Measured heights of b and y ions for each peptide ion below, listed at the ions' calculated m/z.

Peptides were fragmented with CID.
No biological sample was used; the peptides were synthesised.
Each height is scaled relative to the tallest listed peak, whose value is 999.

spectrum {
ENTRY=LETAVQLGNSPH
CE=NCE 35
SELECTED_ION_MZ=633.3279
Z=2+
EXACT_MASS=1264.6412
243.134 ... 152 = b2
253.130 ... 134 = y2
340.162 ... 254 = y3
344.182 ... 110 = b3
376.688 ... 11 = y7++
415.219 ... 109 = b4
426.222 ... 45 = y8++
454.204 ... 235 = y4
461.741 ... 6 = y9++
511.226 ... 999 = y5
512.265 ... 606 = y10++
514.287 ... 364 = b5
576.786 ... 21 = y11++
624.310 ... 862 = y6
642.346 ... 155 = b6
752.369 ... 823 = y7
755.430 ... 662 = b7
812.451 ... 202 = b8
851.437 ... 429 = y8
922.474 ... 168 = y9
926.494 ... 303 = b9
1013.526 ... 161 = b10
1023.522 ... 373 = y10
1110.579 ... 18 = b11
1152.564 ... 6 = y11
}

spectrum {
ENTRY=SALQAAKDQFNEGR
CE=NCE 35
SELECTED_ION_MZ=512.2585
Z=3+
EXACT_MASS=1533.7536
159.076 ... 41 = b2
175.119 ... 5 = y1
232.140 ... 37 = y2
238.117 ... 19 = y4++
272.160 ... 174 = b3
311.651 ... 49 = y5++
335.698 ... 12 = b7++
361.183 ... 69 = y3
375.680 ... 14 = y6++
393.211 ... 27 = b8++
400.219 ... 159 = b4
433.194 ... 36 = y7++
457.241 ... 121 = b9++
471.256 ... 178 = b5
475.226 ... 235 = y4
497.241 ... 143 = y8++
530.775 ... 79 = b10++
532.760 ... 370 = y9++
542.293 ... 75 = b6
568.278 ... 999 = y10++
587.796 ... 42 = b11++
622.294 ... 128 = y5
632.307 ... 497 = y11++
652.318 ... 31 = b12++
670.388 ... 16 = b7
680.828 ... 82 = b13++
688.849 ... 230 = y12++
724.368 ... 14 = y13++
750.353 ... 10 = y6
785.415 ... 24 = b8
865.380 ... 11 = y7
913.474 ... 42 = b9
1060.542 ... 5 = b10
1064.512 ... 2 = y9
}

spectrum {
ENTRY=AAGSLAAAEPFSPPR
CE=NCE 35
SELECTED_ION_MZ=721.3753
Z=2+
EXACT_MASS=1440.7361
272.172 ... 13 = y2
287.135 ... 9 = b4
369.224 ... 433 = y3
400.219 ... 63 = b5
415.214 ... 2 = y7++
456.257 ... 114 = y4
471.256 ... 98 = b6
542.293 ... 179 = b7
578.311 ... 29 = y11++
603.325 ... 17 = y5
613.330 ... 197 = b8
621.828 ... 8 = y12++
650.338 ... 33 = y13++
700.378 ... 999 = y6
742.373 ... 326 = b9
829.420 ... 564 = y7
839.426 ... 7 = b10
900.457 ... 570 = y8
971.495 ... 501 = y9
986.494 ... 82 = b11
1042.532 ... 352 = y10
1073.526 ... 466 = b12
1155.616 ... 40 = y11
1170.579 ... 12 = b13
1242.648 ... 2 = y12
1267.632 ... 9 = b14
1299.669 ... 2 = y13
}

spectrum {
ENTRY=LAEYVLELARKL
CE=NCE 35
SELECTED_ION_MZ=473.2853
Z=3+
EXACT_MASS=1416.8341
185.128 ... 63 = b2
208.653 ... 1 = y3++
244.171 ... 1 = y4++
260.197 ... 1 = y2
300.713 ... 10 = y5++
314.171 ... 12 = b3
365.235 ... 8 = y6++
416.298 ... 3 = y3
421.777 ... 23 = y7++
477.234 ... 1 = b4
487.335 ... 12 = y4
552.842 ... 155 = y9++
576.303 ... 5 = b5
579.830 ... 1 = b10++
600.419 ... 9 = y5
617.364 ... 999 = y10++
652.882 ... 479 = y11++
689.387 ... 2 = b6
729.462 ... 9 = y6
818.429 ... 4 = b7
842.546 ... 3 = y7
931.513 ... 1 = b8
941.614 ... 1 = y8
1002.551 ... 1 = b9
1104.678 ... 1 = y9
1158.652 ... 1 = b10
}

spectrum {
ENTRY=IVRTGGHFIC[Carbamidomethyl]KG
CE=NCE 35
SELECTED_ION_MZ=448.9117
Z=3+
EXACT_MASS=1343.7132
185.134 ... 100 = b3++
204.134 ... 91 = y2
213.160 ... 66 = b2
239.128 ... 30 = y4++
264.169 ... 15 = b5++
292.679 ... 42 = b6++
312.662 ... 95 = y5++
361.209 ... 999 = b7++
364.165 ... 403 = y3
369.261 ... 93 = b3
381.192 ... 200 = y6++
409.703 ... 95 = y7++
434.743 ... 696 = b8++
438.213 ... 37 = y8++
477.249 ... 539 = y4
488.737 ... 60 = y9++
491.285 ... 407 = b9++
566.788 ... 252 = y10++
571.300 ... 805 = b10++
584.352 ... 328 = b6
616.322 ... 139 = y11++
624.317 ... 728 = y5
635.348 ... 247 = b11++
721.410 ... 274 = b7
761.376 ... 7 = y6
868.479 ... 15 = b8
981.563 ... 16 = b9
}

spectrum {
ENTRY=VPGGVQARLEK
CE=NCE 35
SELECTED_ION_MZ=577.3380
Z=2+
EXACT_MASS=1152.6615
197.128 ... 10 = b2
254.150 ... 4 = b3
276.155 ... 6 = y2
311.171 ... 35 = b4
372.722 ... 6 = y6++
383.222 ... 7 = b8++
389.239 ... 13 = y3
410.240 ... 29 = b5
422.256 ... 5 = y7++
450.767 ... 16 = y8++
479.277 ... 100 = y9++
504.285 ... 60 = b10++
527.804 ... 999 = y10++
538.298 ... 15 = b6
545.341 ... 22 = y4
609.336 ... 6 = b7
616.378 ... 43 = y5
744.436 ... 85 = y6
765.437 ... 18 = b8
843.505 ... 16 = y7
878.521 ... 21 = b9
900.526 ... 20 = y8
957.548 ... 110 = y9
1007.563 ... 67 = b10
1054.600 ... 12 = y10
}

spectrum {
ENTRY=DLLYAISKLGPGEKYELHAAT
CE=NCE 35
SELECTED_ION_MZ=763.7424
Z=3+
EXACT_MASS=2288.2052
229.118 ... 88 = b2
262.140 ... 11 = y3
321.166 ... 3 = y6++
342.202 ... 172 = b3
399.199 ... 40 = y4
402.698 ... 5 = y7++
466.745 ... 9 = y8++
505.266 ... 72 = b4
509.303 ... 3 = b9++
512.283 ... 41 = y5
531.267 ... 23 = y9++
576.303 ... 161 = b5
586.340 ... 63 = b11++
608.304 ... 54 = y11++
636.815 ... 85 = y12++
641.325 ... 121 = y6
679.372 ... 11 = b13++
689.387 ... 134 = b6
693.357 ... 101 = y13++
743.419 ... 214 = b14++
757.404 ... 4 = y14++
776.419 ... 20 = b7
800.920 ... 495 = y15++
804.389 ... 72 = y7
857.462 ... 999 = y16++
889.472 ... 104 = b16++
892.981 ... 711 = y17++
904.514 ... 15 = b8
932.484 ... 43 = y8
946.014 ... 109 = b17++
974.512 ... 890 = y18++
1014.544 ... 154 = b18++
1017.598 ... 69 = b9
1031.054 ... 244 = y19++
1050.062 ... 29 = b19++
1061.526 ... 4 = y9
1074.619 ... 61 = b10
1085.581 ... 44 = b20++
1087.596 ... 3 = y20++
1118.548 ... 10 = y10
1171.672 ... 3 = b11
1215.600 ... 24 = y11
1228.694 ... 7 = b12
1272.622 ... 50 = y12
1357.736 ... 13 = b13
1385.706 ... 10 = y13
1600.833 ... 3 = y15
1891.021 ... 1 = b17
}

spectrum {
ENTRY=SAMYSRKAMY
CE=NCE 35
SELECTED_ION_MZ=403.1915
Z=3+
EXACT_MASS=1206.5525
159.076 ... 63 = b2
182.081 ... 15 = y1
290.117 ... 5 = b3
313.122 ... 4 = y2
334.681 ... 3 = y5++
348.660 ... 2 = b6++
378.197 ... 9 = y6++
384.159 ... 2 = y3
412.708 ... 1 = b7++
448.226 ... 1 = b8++
453.180 ... 2 = b4
459.729 ... 77 = y7++
513.747 ... 23 = b9++
525.249 ... 999 = y8++
540.212 ... 2 = b5
560.768 ... 87 = y9++
668.355 ... 1 = y5
696.313 ... 1 = b6
755.387 ... 1 = y6
918.450 ... 1 = y7
}

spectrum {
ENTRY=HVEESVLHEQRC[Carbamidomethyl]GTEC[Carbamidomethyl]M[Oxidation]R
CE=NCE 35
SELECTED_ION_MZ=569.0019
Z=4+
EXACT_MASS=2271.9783
175.119 ... 17 = y1
237.135 ... 300 = b2
248.114 ... 1 = b4++
291.630 ... 17 = b5++
306.117 ... 15 = y4++
311.159 ... 9 = b8+++
322.154 ... 7 = y2
341.164 ... 7 = b6++
354.173 ... 7 = b9+++
356.641 ... 10 = y5++
362.481 ... 3 = y8+++
366.177 ... 23 = b3
385.152 ... 16 = y6++
397.706 ... 23 = b7++
405.167 ... 14 = y9+++
448.181 ... 19 = y10+++
448.893 ... 70 = b11+++
465.167 ... 17 = y7++
466.235 ... 217 = b8++
482.185 ... 109 = y3
493.868 ... 757 = y11+++
495.220 ... 146 = b4
502.237 ... 140 = b12+++
521.244 ... 105 = b13+++
530.757 ... 245 = b9++
531.562 ... 489 = y12+++
543.218 ... 96 = y8++
554.927 ... 89 = b14+++
564.585 ... 7 = y13+++
582.252 ... 104 = b5
597.941 ... 132 = b15+++
607.247 ... 417 = y9++
611.228 ... 50 = y4
636.610 ... 165 = y15+++
651.284 ... 76 = b16+++
671.768 ... 762 = y10++
672.836 ... 158 = b11++
679.624 ... 447 = y16+++
681.320 ... 339 = b6
700.296 ... 61 = b17+++
712.647 ... 639 = y17+++
740.298 ... 999 = y11++
752.852 ... 9 = b12++
769.297 ... 54 = y6
781.362 ... 15 = b13++
794.404 ... 354 = b7
796.840 ... 211 = y12++
831.886 ... 7 = b14++
846.374 ... 46 = y13++
889.890 ... 91 = y14++
896.408 ... 13 = b15++
929.327 ... 25 = y7
931.463 ... 17 = b8
954.411 ... 80 = y15++
1018.933 ... 10 = y16++
1049.941 ... 2 = b17++
1060.506 ... 5 = b9
1068.467 ... 2 = y17++
1213.487 ... 1 = y9
}

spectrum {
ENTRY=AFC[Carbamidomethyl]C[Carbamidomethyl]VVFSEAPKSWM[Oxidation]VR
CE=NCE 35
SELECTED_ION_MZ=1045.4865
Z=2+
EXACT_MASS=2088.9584
379.143 ... 64 = b3
421.223 ... 42 = y3
539.174 ... 27 = b4
560.284 ... 12 = y9++
607.302 ... 69 = y4
638.242 ... 134 = b5
677.335 ... 49 = y11++
694.334 ... 211 = y5
698.823 ... 20 = b12++
726.869 ... 40 = y12++
737.311 ... 223 = b6
742.339 ... 16 = b13++
776.403 ... 39 = y13++
822.429 ... 37 = y6
835.379 ... 7 = b14++
856.418 ... 332 = y14++
884.379 ... 185 = b7
919.482 ... 999 = y7
936.434 ... 262 = y15++
958.431 ... 8 = b16++
971.411 ... 43 = b8
990.519 ... 548 = y8
1009.968 ... 44 = y16++
1100.454 ... 71 = b9
1119.562 ... 255 = y9
1171.491 ... 212 = b10
1206.594 ... 566 = y10
1268.544 ... 9 = b11
1353.662 ... 647 = y11
1396.639 ... 18 = b12
1452.730 ... 324 = y12
1483.671 ... 58 = b13
1551.799 ... 38 = y13
1669.750 ... 41 = b14
1711.829 ... 13 = y14
1816.786 ... 4 = b15
1871.860 ... 8 = y15
1915.854 ... 30 = b16
}